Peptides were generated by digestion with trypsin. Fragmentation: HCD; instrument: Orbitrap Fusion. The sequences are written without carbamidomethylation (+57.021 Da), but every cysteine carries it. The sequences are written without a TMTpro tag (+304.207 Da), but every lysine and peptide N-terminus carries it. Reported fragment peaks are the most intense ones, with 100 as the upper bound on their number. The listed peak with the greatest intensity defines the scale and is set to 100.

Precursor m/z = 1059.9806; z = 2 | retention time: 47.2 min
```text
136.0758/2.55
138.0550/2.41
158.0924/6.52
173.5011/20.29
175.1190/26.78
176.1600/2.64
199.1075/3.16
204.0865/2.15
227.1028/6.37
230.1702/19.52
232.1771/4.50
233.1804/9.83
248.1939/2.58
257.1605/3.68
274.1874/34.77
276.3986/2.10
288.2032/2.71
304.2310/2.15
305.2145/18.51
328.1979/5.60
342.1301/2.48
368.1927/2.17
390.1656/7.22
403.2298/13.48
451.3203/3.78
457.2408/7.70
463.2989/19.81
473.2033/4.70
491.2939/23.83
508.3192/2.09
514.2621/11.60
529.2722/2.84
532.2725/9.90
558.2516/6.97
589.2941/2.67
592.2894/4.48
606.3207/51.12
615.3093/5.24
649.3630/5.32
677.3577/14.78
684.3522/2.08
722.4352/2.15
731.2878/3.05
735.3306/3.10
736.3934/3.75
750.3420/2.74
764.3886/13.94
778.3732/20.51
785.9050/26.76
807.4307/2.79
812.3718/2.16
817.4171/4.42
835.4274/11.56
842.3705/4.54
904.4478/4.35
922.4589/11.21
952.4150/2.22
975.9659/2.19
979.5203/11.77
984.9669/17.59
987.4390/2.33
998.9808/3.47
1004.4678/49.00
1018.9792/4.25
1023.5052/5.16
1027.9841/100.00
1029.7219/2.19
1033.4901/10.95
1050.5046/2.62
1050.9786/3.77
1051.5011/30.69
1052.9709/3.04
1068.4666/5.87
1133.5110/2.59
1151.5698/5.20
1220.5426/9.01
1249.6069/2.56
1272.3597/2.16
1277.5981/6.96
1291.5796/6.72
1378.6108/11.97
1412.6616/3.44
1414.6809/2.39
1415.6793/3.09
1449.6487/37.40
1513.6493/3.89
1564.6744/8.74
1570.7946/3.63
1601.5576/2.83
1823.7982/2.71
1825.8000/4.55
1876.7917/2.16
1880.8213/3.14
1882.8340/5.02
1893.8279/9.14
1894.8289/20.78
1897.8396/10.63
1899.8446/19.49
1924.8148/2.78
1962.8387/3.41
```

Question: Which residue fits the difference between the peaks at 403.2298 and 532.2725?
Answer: Between the peaks lies a gap of 129.0427, matching glutamate (E), for which the residue mass is 129.0426.

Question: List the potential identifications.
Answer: WDASASEPEYM(ox)EEVR
Probability: 99%

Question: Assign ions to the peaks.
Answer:
136.0758  immonium Y
158.0924  y1-NH3
175.1190  y1
257.1605  y2-NH3
274.1874  y2
305.2145  cleaved tag
390.1656  PEY internal
403.2298  y3
463.2989  a1
491.2939  b1
514.2621  y4-H2O
532.2725  y4
606.3207  b2
615.3093  y5-CH4SO
649.3630  a3
677.3577  b3
736.3934  a4
764.3886  b4
778.3732  y6-CH4SO
807.4307  a5
817.4171  b5-H2O
835.4274  b5
842.3705  y6
904.4478  b6-H2O
922.4589  b6
1004.4678  y8-CH4SO
1023.5052  a7
1027.9841  prec-CH4SO++
1033.4901  b7-H2O
1050.9786  prec-H2O++
1051.5011  b7
1068.4666  y8
1133.5110  y9-CH4SO
1220.5426  y10-CH4SO
1249.6069  a9
1277.5981  b9
1291.5796  y11-CH4SO
1378.6108  y12-CH4SO
1449.6487  y13-CH4SO
1513.6493  y13
1564.6744  y14-CH4SO

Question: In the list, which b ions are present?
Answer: b1, b2, b3, b4, b5, b6, b7 and b9.

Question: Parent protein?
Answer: Mitofusin-2 (Mfn2, Q8R500), residues 260 to 274.